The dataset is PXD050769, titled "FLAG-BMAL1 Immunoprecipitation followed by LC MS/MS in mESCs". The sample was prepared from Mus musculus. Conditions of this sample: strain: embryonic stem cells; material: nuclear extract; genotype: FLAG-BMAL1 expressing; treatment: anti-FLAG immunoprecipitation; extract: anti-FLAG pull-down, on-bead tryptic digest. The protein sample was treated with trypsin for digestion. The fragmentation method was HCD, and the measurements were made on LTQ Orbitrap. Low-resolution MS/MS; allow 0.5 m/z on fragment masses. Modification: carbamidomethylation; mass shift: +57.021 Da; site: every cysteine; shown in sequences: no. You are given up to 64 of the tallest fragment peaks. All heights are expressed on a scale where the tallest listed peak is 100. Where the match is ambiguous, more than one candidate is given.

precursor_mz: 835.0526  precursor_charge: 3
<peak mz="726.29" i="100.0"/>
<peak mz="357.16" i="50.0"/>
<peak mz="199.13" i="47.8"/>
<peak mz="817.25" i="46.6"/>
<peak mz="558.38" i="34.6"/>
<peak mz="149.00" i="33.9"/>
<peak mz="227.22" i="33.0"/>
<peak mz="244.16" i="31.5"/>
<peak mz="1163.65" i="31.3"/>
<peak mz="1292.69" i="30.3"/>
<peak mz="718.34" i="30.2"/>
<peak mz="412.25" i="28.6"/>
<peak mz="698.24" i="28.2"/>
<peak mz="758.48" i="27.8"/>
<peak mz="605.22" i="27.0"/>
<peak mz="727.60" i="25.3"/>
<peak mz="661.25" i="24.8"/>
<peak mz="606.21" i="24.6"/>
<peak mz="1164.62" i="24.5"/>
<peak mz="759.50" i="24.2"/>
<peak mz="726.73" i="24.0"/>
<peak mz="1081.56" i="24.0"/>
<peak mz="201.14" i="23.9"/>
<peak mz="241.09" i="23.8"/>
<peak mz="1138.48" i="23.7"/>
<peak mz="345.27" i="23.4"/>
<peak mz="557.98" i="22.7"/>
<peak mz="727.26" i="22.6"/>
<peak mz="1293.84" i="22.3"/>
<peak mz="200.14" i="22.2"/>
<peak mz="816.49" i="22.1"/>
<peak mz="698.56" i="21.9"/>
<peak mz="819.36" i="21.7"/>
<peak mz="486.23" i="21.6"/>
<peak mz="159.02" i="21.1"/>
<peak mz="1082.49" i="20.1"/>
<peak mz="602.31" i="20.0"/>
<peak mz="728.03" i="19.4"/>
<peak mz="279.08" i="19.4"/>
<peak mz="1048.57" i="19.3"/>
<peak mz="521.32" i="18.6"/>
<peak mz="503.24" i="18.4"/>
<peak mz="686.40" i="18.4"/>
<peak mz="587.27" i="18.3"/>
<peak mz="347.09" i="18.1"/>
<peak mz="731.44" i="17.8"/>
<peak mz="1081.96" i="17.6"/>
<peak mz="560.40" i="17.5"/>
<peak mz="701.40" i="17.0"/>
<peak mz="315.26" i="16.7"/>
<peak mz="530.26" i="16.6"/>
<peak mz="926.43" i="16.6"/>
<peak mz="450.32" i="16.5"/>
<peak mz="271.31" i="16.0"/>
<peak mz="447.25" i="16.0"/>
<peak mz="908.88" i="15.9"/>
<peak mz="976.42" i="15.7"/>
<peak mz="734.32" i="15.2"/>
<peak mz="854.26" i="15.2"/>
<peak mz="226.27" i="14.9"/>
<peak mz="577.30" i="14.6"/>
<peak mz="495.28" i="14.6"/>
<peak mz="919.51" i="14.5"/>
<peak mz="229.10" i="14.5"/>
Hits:
#1 GRDAGTPAPMQEEN[Deamidated]GTTAIMETPK, 98%
Elemental formula: C102H167N29O40S2; Theoretical neutral mass: 2502.1367 Da; Matched intensity: 34%; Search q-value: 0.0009; Precursor neutral mass: 2502.136 Da
Marked peaks:
mz,ion
226.27,y2-18
227.22,y2-17
229.10,b5^2
244.16,y2
345.27,y3
412.25,b9^2
530.26,a6
558.38,b6
587.27,y5-18
605.22,y5
701.40,y6-17
718.34,y6
726.29,b8
1048.57,y10
1163.65,y11
1164.62,y11 M+1
1292.69,y12
1293.84,y12 M+1